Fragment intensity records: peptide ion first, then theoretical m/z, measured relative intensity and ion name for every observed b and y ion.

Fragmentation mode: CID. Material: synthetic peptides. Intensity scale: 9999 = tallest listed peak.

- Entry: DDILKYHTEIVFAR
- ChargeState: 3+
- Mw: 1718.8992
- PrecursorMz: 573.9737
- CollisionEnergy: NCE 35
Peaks
231.061 [400] "b(2)+"
246.156 [100] "y(2)+"
344.145 [1200] "b(3)+"
393.224 [800] "y(3)+"
418.237 [200] "y(7)++"
443.227 [500] "b(7)++"
457.229 [400] "b(4)+"
486.767 [300] "y(8)++"
492.293 [2300] "y(4)+"
493.751 [1200] "b(8)++"
558.272 [1400] "b(9)++"
568.298 [9999] "y(9)++"
605.377 [1999] "y(5)+"
614.814 [700] "b(10)++"
632.346 [2099] "y(10)++"
664.348 [200] "b(11)++"
688.888 [2099] "y(11)++"
734.420 [1000] "y(6)+"
737.882 [300] "b(12)++"
745.430 [900] "y(12)++"
748.388 [300] "b(6)+"
773.401 [200] "b(13)++"
835.467 [700] "y(7)+"
885.446 [600] "b(7)+"
$$$$

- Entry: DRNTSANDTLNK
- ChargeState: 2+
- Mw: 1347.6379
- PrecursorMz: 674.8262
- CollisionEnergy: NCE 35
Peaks
261.156 [1250] "y(2)+"
272.135 [417] "b(2)+"
352.682 [555] "y(6)++"
374.240 [555] "y(3)+"
386.178 [278] "b(3)+"
437.686 [278] "b(8)++"
475.287 [4582] "y(4)+"
487.226 [695] "b(4)+"
488.210 [1666] "b(9)++"
539.262 [278] "y(10)++"
574.258 [1389] "b(5)+"
590.314 [833] "y(5)+"
601.773 [417] "b(11)++"
617.313 [9999] "y(11)++"
645.295 [1944] "b(6)+"
704.357 [833] "y(6)+"
759.338 [1528] "b(7)+"
775.394 [417] "y(7)+"
862.427 [417] "y(8)+"
874.365 [6943] "b(8)+"
963.474 [555] "y(9)+"
975.413 [1944] "b(9)+"
1077.517 [417] "y(10)+"
1088.497 [4028] "b(10)+"
1202.540 [2639] "b(11)+"
$$$$

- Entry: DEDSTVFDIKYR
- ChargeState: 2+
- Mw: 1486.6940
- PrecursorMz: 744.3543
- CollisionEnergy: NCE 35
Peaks
245.077 [600] "b(2)+"
338.182 [1300] "y(2)+"
360.104 [1100] "b(3)+"
421.232 [200] "y(6)++"
447.136 [600] "b(4)+"
466.277 [2199] "y(3)+"
470.766 [400] "y(7)++"
521.290 [800] "y(8)++"
548.183 [500] "b(5)+"
564.806 [4599] "y(9)++"
579.361 [4699] "y(4)+"
622.320 [3899] "y(10)++"
647.252 [900] "b(6)+"
657.298 [600] "b(11)++"
686.841 [5400] "y(11)++"
694.388 [4299] "y(5)+"
794.320 [400] "b(7)+"
841.457 [9999] "y(6)+"
909.347 [800] "b(8)+"
940.525 [4899] "y(7)+"
1022.431 [400] "b(9)+"
1041.573 [1700] "y(8)+"
1128.605 [1200] "y(9)+"
1243.632 [900] "y(10)+"
1313.590 [2099] "b(11)+"
$$$$

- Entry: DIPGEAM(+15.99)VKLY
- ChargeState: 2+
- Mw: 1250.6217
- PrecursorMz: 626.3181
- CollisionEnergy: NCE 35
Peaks
229.118 [100] "b(2)+"
295.165 [500] "y(2)+"
423.260 [200] "y(3)+"
479.239 [200] "b(9)++"
512.235 [9999] "b(5)+"
535.781 [700] "b(10)++"
740.401 [100] "y(6)+"
829.376 [300] "b(8)+"
957.471 [800] "b(9)+"
1023.518 [500] "y(9)+"
1070.555 [600] "b(10)+"
$$$$

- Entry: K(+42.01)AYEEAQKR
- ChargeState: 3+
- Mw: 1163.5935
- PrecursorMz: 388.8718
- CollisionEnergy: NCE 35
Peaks
175.119 [400] "y(1)+"
216.140 [100] "y(3)++"
242.150 [1400] "b(2)+"
251.658 [2400] "y(4)++"
303.214 [700] "y(2)+"
316.180 [1700] "y(5)++"
367.671 [100] "b(6)++"
380.701 [700] "y(6)++"
405.213 [700] "b(3)+"
431.272 [1000] "y(3)+"
462.233 [9999] "y(7)++"
497.751 [5200] "y(8)++"
502.310 [700] "y(4)+"
534.256 [800] "b(4)+"
631.352 [800] "y(5)+"
663.298 [700] "b(5)+"
760.395 [300] "y(6)+"
$$$$

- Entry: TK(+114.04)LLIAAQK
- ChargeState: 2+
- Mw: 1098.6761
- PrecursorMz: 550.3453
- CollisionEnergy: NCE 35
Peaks
275.171 [400] "y(2)+"
342.226 [100] "b(5)++"
344.193 [2900] "b(2)+"
346.208 [1000] "y(3)+"
378.753 [100] "y(7)++"
413.263 [700] "b(7)++"
417.246 [3601] "y(4)+"
457.277 [2500] "b(3)+"
477.293 [700] "b(8)++"
499.821 [1200] "y(8)++"
530.330 [3100] "y(5)+"
570.361 [1300] "b(4)+"
643.414 [3899] "y(6)+"
683.445 [2099] "b(5)+"
754.482 [900] "b(6)+"
756.498 [9999] "y(7)+"
825.519 [900] "b(7)+"
953.578 [1100] "b(8)+"
$$$$

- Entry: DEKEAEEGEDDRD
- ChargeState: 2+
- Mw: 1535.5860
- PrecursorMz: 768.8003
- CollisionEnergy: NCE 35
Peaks
245.077 [200] "b(2)+"
290.146 [800] "y(2)+"
405.173 [2199] "y(3)+"
416.172 [100] "b(7)++"
502.214 [1400] "b(4)+"
509.204 [300] "b(9)++"
520.200 [200] "y(4)+"
573.251 [600] "b(5)+"
646.766 [3701] "y(11)++"
649.242 [700] "y(5)+"
702.294 [6801] "b(6)+"
706.264 [3100] "y(6)+"
711.287 [9999] "y(12)++"
831.337 [400] "b(7)+"
835.306 [2700] "y(7)+"
964.349 [2199] "y(8)+"
1017.401 [800] "b(9)+"
1035.386 [3798] "y(9)+"
1132.428 [2400] "b(10)+"
1164.429 [3300] "y(10)+"
1247.455 [300] "b(11)+"
1421.566 [100] "y(12)+"
$$$$

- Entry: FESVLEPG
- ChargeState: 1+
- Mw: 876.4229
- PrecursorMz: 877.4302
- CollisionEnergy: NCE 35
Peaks
277.118 [400] "b(2)+"
364.150 [100] "b(3)+"
463.219 [100] "b(4)+"
576.303 [600] "b(5)+"
601.319 [100] "y(6)+"
705.345 [9999] "b(6)+"
802.398 [200] "b(7)+"
$$$$

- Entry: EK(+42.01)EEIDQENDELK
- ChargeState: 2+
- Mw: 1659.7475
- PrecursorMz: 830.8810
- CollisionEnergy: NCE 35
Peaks
260.197 [500] "y(2)+"
300.155 [500] "b(2)+"
374.180 [100] "y(6)++"
389.239 [500] "y(3)+"
429.198 [500] "b(3)+"
438.209 [300] "y(7)++"
457.709 [700] "b(7)++"
495.722 [400] "y(8)++"
504.266 [900] "y(4)+"
522.230 [300] "b(8)++"
552.264 [300] "y(9)++"
558.241 [300] "b(4)+"
616.786 [500] "y(10)++"
618.309 [2199] "y(5)+"
671.325 [1000] "b(5)+"
681.307 [800] "y(11)++"
701.286 [900] "b(11)++"
747.352 [2800] "y(6)+"
757.828 [400] "b(12)++"
766.360 [2099] "y(12)++"
786.352 [2600] "b(6)+"
875.411 [2400] "y(7)+"
914.410 [400] "b(7)+"
990.437 [9999] "y(8)+"
1043.453 [300] "b(8)+"
1103.521 [2400] "y(9)+"
1157.496 [100] "b(9)+"
1232.564 [2500] "y(10)+"
1272.523 [200] "b(10)+"
1361.607 [1400] "y(11)+"
1401.565 [100] "b(11)+"
1514.649 [300] "b(12)+"
$$$$

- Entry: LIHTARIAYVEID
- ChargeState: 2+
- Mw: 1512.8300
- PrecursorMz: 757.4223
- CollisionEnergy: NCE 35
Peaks
227.175 [100] "b(2)+"
247.129 [200] "y(2)+"
364.234 [200] "b(3)+"
376.171 [300] "y(3)+"
475.240 [300] "y(4)+"
520.306 [700] "b(9)++"
525.285 [100] "y(9)++"
569.840 [1200] "b(10)++"
575.809 [200] "y(10)++"
634.362 [9999] "b(11)++"
638.303 [700] "y(5)+"
644.338 [1400] "y(11)++"
690.904 [6601] "b(12)++"
692.420 [300] "b(6)+"
700.880 [200] "y(12)++"
709.340 [400] "y(6)+"
805.504 [400] "b(7)+"
876.541 [1899] "b(8)+"
978.525 [100] "y(8)+"
1039.605 [1300] "b(9)+"
1049.563 [200] "y(9)+"
1138.673 [2600] "b(10)+"
1150.610 [300] "y(10)+"
1267.716 [800] "b(11)+"
$$$$

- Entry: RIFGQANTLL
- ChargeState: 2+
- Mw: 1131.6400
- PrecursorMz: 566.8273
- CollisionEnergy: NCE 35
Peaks
245.186 [510] "y(2)+"
270.192 [306] "b(2)+"
346.234 [204] "y(3)+"
417.261 [306] "b(3)+"
444.738 [2754] "b(8)++"
460.277 [204] "y(4)+"
501.280 [9999] "b(9)++"
531.314 [408] "y(5)+"
602.341 [612] "b(5)+"
673.378 [510] "b(6)+"
716.394 [204] "y(7)+"
787.421 [510] "b(7)+"
863.462 [306] "y(8)+"
888.469 [2041] "b(8)+"
1001.553 [408] "b(9)+"
$$$$

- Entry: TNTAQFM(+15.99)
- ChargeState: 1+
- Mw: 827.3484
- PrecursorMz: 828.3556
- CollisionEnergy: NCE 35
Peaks
313.122 [2900] "y(2)+"
317.146 [700] "b(3)+"
388.183 [1000] "b(4)+"
441.180 [4599] "y(3)+"
512.217 [2700] "y(4)+"
516.241 [7001] "b(5)+"
613.265 [6000] "y(5)+"
663.310 [9999] "b(6)+"
727.308 [300] "y(6)+"
$$$$

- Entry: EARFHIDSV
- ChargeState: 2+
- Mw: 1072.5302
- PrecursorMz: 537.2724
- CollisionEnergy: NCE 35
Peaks
201.087 [909] "b(2)+"
205.118 [2046] "y(2)+"
320.145 [682] "y(3)+"
321.161 [682] "b(5)++"
357.188 [454] "b(3)+"
377.703 [1590] "b(6)++"
433.229 [454] "y(4)+"
435.217 [9999] "b(7)++"
472.751 [2046] "y(8)++"
478.733 [8861] "b(8)++"
504.257 [1363] "b(4)+"
570.288 [454] "y(5)+"
641.315 [3408] "b(5)+"
717.357 [454] "y(6)+"
754.399 [3635] "b(6)+"
869.426 [3864] "b(7)+"
873.458 [909] "y(7)+"
$$$$